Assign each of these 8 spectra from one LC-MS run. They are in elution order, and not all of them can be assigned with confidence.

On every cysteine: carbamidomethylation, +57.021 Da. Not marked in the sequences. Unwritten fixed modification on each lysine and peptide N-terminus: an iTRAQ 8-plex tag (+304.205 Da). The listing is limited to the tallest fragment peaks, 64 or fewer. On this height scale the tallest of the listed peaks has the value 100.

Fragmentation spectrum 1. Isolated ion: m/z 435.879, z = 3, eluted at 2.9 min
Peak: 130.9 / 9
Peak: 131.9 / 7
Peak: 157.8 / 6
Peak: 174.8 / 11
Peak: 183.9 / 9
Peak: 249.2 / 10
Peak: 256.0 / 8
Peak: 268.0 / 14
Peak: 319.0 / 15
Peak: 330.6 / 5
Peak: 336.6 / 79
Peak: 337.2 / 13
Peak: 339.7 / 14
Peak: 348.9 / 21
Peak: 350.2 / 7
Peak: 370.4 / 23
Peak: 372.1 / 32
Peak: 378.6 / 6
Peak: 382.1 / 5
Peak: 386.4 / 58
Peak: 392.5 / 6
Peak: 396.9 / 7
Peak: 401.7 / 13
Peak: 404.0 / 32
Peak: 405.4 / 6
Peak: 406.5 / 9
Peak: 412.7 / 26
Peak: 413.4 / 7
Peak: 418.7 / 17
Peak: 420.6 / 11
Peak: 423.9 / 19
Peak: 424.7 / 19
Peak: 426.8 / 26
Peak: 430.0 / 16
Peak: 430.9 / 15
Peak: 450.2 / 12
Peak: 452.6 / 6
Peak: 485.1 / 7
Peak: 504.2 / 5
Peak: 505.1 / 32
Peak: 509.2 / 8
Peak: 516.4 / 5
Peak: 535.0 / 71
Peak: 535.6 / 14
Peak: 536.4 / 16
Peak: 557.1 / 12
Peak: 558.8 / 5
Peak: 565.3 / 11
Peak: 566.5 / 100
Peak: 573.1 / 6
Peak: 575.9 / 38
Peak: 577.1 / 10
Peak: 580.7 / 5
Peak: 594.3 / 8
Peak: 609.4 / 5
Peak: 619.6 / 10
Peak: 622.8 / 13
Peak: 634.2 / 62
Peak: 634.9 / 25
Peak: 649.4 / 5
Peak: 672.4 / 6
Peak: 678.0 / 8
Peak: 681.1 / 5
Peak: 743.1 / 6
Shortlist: {"EAEHMNDR": 0.65}
Annotation:
Peak: 130.9 / 9 n/a
Peak: 131.9 / 7 n/a
Peak: 157.8 / 6 n/a
Peak: 174.8 / 11 y1
Peak: 183.9 / 9 n/a
Peak: 249.2 / 10 n/a
Peak: 256.0 / 8 n/a
Peak: 268.0 / 14 y4++ or y6+++
Peak: 319.0 / 15 n/a
Peak: 330.6 / 5 n/a
Peak: 336.6 / 79 y5++
Peak: 337.2 / 13 n/a
Peak: 339.7 / 14 n/a
Peak: 348.9 / 21 n/a
Peak: 350.2 / 7 n/a
Peak: 370.4 / 23 n/a
Peak: 372.1 / 32 n/a
Peak: 378.6 / 6 n/a
Peak: 382.1 / 5 n/a
Peak: 386.4 / 58 b4++
Peak: 392.5 / 6 n/a
Peak: 396.9 / 7 n/a
Peak: 401.7 / 13 n/a
Peak: 404.0 / 32 y3
Peak: 405.4 / 6 n/a
Peak: 406.5 / 9 n/a
Peak: 412.7 / 26 n/a
Peak: 413.4 / 7 n/a
Peak: 418.7 / 17 n/a
Peak: 420.6 / 11 n/a
Peak: 423.9 / 19 n/a
Peak: 424.7 / 19 n/a
Peak: 426.8 / 26 n/a
Peak: 430.0 / 16 precursor-H2O+++
Peak: 430.9 / 15 n/a
Peak: 450.2 / 12 n/a
Peak: 452.6 / 6 n/a
Peak: 485.1 / 7 n/a
Peak: 504.2 / 5 n/a
Peak: 505.1 / 32 b2
Peak: 509.2 / 8 n/a
Peak: 516.4 / 5 n/a
Peak: 535.0 / 71 y4
Peak: 535.6 / 14 n/a
Peak: 536.4 / 16 n/a
Peak: 557.1 / 12 b7-H2O++
Peak: 558.8 / 5 n/a
Peak: 565.3 / 11 n/a
Peak: 566.5 / 100 b7++
Peak: 573.1 / 6 n/a
Peak: 575.9 / 38 n/a
Peak: 577.1 / 10 n/a
Peak: 580.7 / 5 n/a
Peak: 594.3 / 8 n/a
Peak: 609.4 / 5 n/a
Peak: 619.6 / 10 n/a
Peak: 622.8 / 13 n/a
Peak: 634.2 / 62 b3
Peak: 634.9 / 25 n/a
Peak: 649.4 / 5 n/a
Peak: 672.4 / 6 n/a
Peak: 678.0 / 8 n/a
Peak: 681.1 / 5 n/a
Peak: 743.1 / 6 n/a

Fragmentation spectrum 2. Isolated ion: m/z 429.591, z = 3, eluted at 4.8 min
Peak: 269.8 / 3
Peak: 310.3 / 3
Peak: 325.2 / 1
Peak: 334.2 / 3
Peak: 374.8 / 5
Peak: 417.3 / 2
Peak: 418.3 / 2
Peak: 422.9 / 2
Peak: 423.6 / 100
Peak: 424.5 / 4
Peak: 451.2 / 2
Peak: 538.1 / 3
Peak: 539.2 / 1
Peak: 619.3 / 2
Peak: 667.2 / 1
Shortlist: none found

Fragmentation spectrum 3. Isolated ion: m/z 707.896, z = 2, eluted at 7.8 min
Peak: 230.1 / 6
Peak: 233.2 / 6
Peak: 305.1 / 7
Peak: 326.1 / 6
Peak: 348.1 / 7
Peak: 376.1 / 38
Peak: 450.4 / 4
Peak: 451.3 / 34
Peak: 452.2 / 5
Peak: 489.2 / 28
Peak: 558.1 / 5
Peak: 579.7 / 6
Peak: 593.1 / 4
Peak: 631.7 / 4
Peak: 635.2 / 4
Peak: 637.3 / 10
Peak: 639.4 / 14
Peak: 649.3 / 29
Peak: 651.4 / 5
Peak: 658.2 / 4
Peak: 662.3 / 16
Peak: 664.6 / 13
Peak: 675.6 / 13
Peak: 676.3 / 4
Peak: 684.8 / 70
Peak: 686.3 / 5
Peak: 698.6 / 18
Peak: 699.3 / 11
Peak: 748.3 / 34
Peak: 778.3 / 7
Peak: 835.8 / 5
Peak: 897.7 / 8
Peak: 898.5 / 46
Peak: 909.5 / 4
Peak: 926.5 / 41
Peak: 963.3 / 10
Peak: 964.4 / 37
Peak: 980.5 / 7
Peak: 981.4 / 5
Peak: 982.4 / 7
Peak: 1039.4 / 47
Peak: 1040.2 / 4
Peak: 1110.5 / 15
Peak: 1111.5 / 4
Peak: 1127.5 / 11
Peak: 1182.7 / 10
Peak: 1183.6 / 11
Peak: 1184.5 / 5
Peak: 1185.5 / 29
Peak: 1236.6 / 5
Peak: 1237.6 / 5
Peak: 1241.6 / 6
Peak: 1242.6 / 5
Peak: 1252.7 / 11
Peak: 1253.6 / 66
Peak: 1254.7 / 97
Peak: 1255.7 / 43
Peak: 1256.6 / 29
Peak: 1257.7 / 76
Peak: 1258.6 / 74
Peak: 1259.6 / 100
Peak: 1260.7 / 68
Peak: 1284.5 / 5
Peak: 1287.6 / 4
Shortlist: unassigned

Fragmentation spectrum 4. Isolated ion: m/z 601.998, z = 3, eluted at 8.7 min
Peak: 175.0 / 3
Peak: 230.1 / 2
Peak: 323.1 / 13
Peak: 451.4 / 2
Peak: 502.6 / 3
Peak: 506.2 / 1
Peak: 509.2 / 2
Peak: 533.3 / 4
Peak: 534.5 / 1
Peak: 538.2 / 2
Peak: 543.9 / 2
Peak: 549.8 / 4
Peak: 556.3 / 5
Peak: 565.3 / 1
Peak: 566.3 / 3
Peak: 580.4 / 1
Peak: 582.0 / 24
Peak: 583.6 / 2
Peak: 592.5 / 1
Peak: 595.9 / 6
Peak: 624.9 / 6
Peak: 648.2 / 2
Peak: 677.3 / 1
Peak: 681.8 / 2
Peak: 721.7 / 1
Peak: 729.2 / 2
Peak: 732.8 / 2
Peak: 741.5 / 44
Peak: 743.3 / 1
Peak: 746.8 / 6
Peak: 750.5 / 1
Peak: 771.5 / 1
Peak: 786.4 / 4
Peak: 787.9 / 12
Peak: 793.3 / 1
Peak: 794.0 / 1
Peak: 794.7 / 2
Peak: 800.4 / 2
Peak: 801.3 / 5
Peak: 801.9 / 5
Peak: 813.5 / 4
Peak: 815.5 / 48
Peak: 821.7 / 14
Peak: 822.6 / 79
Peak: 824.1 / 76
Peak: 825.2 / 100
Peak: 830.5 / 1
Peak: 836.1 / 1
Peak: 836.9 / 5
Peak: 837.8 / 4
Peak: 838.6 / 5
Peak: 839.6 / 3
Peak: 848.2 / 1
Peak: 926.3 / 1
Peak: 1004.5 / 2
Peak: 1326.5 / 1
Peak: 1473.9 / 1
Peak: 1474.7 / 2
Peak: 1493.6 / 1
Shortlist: no reliable match

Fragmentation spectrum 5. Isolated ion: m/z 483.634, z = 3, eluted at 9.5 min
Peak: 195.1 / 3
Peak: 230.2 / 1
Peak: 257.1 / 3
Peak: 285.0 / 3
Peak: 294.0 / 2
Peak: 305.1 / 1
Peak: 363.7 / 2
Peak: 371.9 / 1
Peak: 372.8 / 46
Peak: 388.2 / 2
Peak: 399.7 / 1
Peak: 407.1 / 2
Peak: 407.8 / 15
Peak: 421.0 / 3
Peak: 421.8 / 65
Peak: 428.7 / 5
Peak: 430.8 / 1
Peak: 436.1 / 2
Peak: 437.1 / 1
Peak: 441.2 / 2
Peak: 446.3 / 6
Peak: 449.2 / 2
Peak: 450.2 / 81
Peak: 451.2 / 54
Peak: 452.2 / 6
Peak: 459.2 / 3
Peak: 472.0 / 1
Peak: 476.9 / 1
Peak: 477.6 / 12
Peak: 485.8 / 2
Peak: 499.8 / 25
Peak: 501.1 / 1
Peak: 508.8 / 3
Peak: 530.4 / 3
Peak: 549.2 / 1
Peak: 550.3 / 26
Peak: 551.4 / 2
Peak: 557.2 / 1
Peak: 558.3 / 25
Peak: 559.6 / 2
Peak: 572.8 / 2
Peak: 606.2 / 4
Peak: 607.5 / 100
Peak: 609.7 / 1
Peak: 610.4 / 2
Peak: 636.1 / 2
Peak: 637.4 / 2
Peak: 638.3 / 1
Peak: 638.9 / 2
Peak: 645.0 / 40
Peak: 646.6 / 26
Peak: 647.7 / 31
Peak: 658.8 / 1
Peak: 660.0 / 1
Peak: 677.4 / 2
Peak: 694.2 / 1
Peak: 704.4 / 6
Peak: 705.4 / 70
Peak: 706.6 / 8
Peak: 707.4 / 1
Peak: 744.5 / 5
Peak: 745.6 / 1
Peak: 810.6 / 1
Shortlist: {"PGVFHGVK": 0.90}
Theoretical neutral mass: 1447.8761 Da; Explained intensity: 66%; Backbone bonds with an ion: 6 of 7
Annotation:
Peak: 195.1 / 3 n/a
Peak: 230.2 / 1 n/a
Peak: 257.1 / 3 n/a
Peak: 285.0 / 3 n/a
Peak: 294.0 / 2 n/a
Peak: 305.1 / 1 n/a
Peak: 363.7 / 2 n/a
Peak: 371.9 / 1 n/a
Peak: 372.8 / 46 y4++
Peak: 388.2 / 2 n/a
Peak: 399.7 / 1 n/a
Peak: 407.1 / 2 n/a
Peak: 407.8 / 15 n/a
Peak: 421.0 / 3 n/a
Peak: 421.8 / 65 b5++
Peak: 428.7 / 5 n/a
Peak: 430.8 / 1 n/a
Peak: 436.1 / 2 n/a
Peak: 437.1 / 1 n/a
Peak: 441.2 / 2 n/a
Peak: 446.3 / 6 y5++
Peak: 449.2 / 2 n/a
Peak: 450.2 / 81 b6++
Peak: 451.2 / 54 n/a
Peak: 452.2 / 6 n/a
Peak: 459.2 / 3 b2
Peak: 472.0 / 1 n/a
Peak: 476.9 / 1 n/a
Peak: 477.6 / 12 precursor-H2O+++
Peak: 485.8 / 2 n/a
Peak: 499.8 / 25 b7++
Peak: 501.1 / 1 n/a
Peak: 508.8 / 3 n/a
Peak: 530.4 / 3 a3
Peak: 549.2 / 1 n/a
Peak: 550.3 / 26 y2
Peak: 551.4 / 2 y2 isotope
Peak: 557.2 / 1 n/a
Peak: 558.3 / 25 b3
Peak: 559.6 / 2 n/a
Peak: 572.8 / 2 n/a
Peak: 606.2 / 4 n/a
Peak: 607.5 / 100 y3
Peak: 609.7 / 1 n/a
Peak: 610.4 / 2 n/a
Peak: 636.1 / 2 n/a
Peak: 637.4 / 2 n/a
Peak: 638.3 / 1 n/a
Peak: 638.9 / 2 n/a
Peak: 645.0 / 40 n/a
Peak: 646.6 / 26 n/a
Peak: 647.7 / 31 n/a
Peak: 658.8 / 1 n/a
Peak: 660.0 / 1 n/a
Peak: 677.4 / 2 n/a
Peak: 694.2 / 1 n/a
Peak: 704.4 / 6 n/a
Peak: 705.4 / 70 b4
Peak: 706.6 / 8 b4 isotope
Peak: 707.4 / 1 n/a
Peak: 744.5 / 5 y4
Peak: 745.6 / 1 y4 isotope
Peak: 810.6 / 1 n/a

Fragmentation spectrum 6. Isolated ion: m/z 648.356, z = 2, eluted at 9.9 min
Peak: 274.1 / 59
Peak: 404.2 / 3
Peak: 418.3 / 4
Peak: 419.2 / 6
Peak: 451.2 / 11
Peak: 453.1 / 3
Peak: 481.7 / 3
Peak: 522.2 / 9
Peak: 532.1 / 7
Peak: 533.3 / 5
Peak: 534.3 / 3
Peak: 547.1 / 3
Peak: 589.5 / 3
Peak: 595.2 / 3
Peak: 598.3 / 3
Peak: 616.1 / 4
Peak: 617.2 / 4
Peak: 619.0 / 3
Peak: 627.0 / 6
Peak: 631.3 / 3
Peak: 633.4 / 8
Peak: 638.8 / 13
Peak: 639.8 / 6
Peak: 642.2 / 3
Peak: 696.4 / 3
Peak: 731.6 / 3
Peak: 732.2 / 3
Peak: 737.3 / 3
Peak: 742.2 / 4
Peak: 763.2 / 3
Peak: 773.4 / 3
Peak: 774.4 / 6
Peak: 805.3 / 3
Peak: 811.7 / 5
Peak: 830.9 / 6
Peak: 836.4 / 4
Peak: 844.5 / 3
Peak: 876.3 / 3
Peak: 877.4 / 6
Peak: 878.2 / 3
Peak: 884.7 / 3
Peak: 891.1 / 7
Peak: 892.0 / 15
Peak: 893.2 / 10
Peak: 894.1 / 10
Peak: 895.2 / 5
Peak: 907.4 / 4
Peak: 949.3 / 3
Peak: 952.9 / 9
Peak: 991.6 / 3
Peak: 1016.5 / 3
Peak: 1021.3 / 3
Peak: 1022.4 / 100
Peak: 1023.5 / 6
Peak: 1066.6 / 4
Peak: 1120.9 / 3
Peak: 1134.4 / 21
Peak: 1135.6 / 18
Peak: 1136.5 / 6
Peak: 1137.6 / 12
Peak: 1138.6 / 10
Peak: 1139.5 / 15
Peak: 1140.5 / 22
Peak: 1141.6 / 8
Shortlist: {"NGFNVADVR": 0.30}
Annotation:
Peak: 274.1 / 59 y2
Peak: 404.2 / 3 n/a
Peak: 418.3 / 4 n/a
Peak: 419.2 / 6 b1
Peak: 451.2 / 11 n/a
Peak: 453.1 / 3 n/a
Peak: 481.7 / 3 n/a
Peak: 522.2 / 9 n/a
Peak: 532.1 / 7 n/a
Peak: 533.3 / 5 n/a
Peak: 534.3 / 3 n/a
Peak: 547.1 / 3 n/a
Peak: 589.5 / 3 n/a
Peak: 595.2 / 3 a3
Peak: 598.3 / 3 n/a
Peak: 616.1 / 4 n/a
Peak: 617.2 / 4 n/a
Peak: 619.0 / 3 n/a
Peak: 627.0 / 6 n/a
Peak: 631.3 / 3 n/a
Peak: 633.4 / 8 n/a
Peak: 638.8 / 13 n/a
Peak: 639.8 / 6 n/a
Peak: 642.2 / 3 n/a
Peak: 696.4 / 3 n/a
Peak: 731.6 / 3 n/a
Peak: 732.2 / 3 n/a
Peak: 737.3 / 3 b4
Peak: 742.2 / 4 n/a
Peak: 763.2 / 3 n/a
Peak: 773.4 / 3 n/a
Peak: 774.4 / 6 n/a
Peak: 805.3 / 3 n/a
Peak: 811.7 / 5 n/a
Peak: 830.9 / 6 n/a
Peak: 836.4 / 4 b5
Peak: 844.5 / 3 n/a
Peak: 876.3 / 3 n/a
Peak: 877.4 / 6 y8
Peak: 878.2 / 3 y8 isotope
Peak: 884.7 / 3 n/a
Peak: 891.1 / 7 n/a
Peak: 892.0 / 15 n/a
Peak: 893.2 / 10 n/a
Peak: 894.1 / 10 n/a
Peak: 895.2 / 5 n/a
Peak: 907.4 / 4 b6
Peak: 949.3 / 3 n/a
Peak: 952.9 / 9 n/a
Peak: 991.6 / 3 n/a
Peak: 1016.5 / 3 n/a
Peak: 1021.3 / 3 n/a
Peak: 1022.4 / 100 b7
Peak: 1023.5 / 6 b7 isotope
Peak: 1066.6 / 4 n/a
Peak: 1120.9 / 3 n/a
Peak: 1134.4 / 21 n/a
Peak: 1135.6 / 18 n/a
Peak: 1136.5 / 6 n/a
Peak: 1137.6 / 12 n/a
Peak: 1138.6 / 10 n/a
Peak: 1139.5 / 15 n/a
Peak: 1140.5 / 22 n/a
Peak: 1141.6 / 8 n/a

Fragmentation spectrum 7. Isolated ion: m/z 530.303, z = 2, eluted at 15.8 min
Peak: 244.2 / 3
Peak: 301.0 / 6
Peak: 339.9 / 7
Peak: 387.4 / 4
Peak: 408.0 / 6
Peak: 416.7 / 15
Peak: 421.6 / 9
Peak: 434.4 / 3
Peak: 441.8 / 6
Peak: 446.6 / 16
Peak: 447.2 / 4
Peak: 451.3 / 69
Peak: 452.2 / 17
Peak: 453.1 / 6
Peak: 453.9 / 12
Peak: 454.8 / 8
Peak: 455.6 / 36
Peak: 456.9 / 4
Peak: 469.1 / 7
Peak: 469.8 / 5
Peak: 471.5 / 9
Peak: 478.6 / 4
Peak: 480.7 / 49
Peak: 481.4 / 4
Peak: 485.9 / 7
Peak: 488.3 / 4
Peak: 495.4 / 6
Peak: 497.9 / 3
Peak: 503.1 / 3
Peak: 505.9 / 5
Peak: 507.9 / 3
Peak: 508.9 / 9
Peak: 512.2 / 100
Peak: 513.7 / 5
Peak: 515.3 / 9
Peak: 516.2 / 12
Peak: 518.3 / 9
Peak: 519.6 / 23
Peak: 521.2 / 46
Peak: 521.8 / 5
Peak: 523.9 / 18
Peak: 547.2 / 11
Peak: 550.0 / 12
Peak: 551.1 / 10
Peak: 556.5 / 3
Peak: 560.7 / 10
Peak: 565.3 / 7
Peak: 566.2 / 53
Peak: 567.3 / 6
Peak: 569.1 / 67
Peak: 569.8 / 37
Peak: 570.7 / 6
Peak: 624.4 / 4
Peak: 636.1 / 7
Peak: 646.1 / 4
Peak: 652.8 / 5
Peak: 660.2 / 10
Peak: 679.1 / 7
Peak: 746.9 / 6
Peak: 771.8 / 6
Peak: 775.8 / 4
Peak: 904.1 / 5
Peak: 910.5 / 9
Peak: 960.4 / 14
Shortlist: unknown

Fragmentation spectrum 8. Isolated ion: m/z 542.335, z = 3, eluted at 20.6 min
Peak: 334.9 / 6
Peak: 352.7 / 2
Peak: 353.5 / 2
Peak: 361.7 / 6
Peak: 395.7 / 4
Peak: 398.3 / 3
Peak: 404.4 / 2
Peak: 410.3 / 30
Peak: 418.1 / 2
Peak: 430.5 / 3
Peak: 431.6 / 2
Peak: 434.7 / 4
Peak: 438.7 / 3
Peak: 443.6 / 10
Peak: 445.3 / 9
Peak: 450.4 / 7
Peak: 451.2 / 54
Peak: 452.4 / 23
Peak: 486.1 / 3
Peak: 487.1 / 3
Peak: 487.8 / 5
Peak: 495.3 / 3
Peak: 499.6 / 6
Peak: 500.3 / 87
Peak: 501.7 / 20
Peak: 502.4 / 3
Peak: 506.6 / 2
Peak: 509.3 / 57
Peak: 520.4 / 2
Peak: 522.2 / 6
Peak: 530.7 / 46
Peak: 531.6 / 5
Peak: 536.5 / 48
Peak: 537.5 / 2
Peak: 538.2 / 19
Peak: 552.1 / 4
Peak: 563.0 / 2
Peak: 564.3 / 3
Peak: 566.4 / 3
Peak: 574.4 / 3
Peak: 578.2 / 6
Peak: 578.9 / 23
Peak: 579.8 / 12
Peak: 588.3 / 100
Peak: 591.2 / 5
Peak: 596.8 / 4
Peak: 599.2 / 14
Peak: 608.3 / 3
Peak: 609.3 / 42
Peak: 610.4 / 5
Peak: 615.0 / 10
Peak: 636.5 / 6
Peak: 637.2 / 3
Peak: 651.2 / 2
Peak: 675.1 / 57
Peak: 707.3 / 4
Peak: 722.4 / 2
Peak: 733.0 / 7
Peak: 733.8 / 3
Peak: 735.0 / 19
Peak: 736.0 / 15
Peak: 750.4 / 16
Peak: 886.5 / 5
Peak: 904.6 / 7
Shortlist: no reliable match

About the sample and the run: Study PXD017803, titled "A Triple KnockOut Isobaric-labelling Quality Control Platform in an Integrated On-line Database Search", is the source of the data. Sample source (organism): Saccharomyces cerevisiae. The study presents a quality control platform for isobaric-tag (TMTpro) quantification built on a Triple Knock-Out yeast digest standard, in which knockout channels reveal ratio compression from ion interference. Labelled standard digests are acquired with different acquisition methods to compare interference and instrument performance. Yeast digests labelled with TMTpro following the SL-TMT protocol; analysed on Orbitrap Fusion/Fusion Lumos by real-time search SPS-MS3 or high-resolution MS2. Protease: trypsin. The technique used to fragment the peptides was CID. Fragment m/z values are accurate only to about 0.5.